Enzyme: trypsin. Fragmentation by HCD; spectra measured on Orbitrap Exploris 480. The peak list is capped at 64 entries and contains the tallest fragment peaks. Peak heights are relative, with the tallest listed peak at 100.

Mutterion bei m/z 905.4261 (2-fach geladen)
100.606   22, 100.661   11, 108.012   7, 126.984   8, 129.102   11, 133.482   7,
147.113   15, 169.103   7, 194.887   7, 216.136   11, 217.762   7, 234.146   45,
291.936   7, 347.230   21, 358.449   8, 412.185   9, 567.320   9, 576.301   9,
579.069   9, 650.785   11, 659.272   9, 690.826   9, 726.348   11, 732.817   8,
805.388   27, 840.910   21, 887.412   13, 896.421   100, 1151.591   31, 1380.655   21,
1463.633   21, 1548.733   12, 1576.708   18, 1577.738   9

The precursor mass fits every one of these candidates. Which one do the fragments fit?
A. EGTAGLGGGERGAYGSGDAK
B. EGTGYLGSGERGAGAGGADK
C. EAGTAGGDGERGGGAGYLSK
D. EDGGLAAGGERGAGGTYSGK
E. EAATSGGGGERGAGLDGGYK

Answer: C (EAGTAGGDGERGGGAGYLSK). Matched b and y ion counts: 3 for A, 3 for B, 15 for C, 2 for D and 3 for E.

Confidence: confident
Ions assigned: y1 = 147.113 | y2 = 234.146 | y3 = 347.230 | y5 = 567.320 | y12 = 1151.591 | y12++ = 576.301 | y15 = 1380.655 | y15++ = 690.826 | y16++ = 726.348 | y18++ = 805.388 | y19++ = 840.910 | b8 = 659.272 | b16++ = 650.785 | b17 = 1463.633 | b18 = 1576.708 | y1-H2O = 129.102 | y2-H2O = 216.136 | b5-H2O = 412.185 | parent-H2O++ = 896.421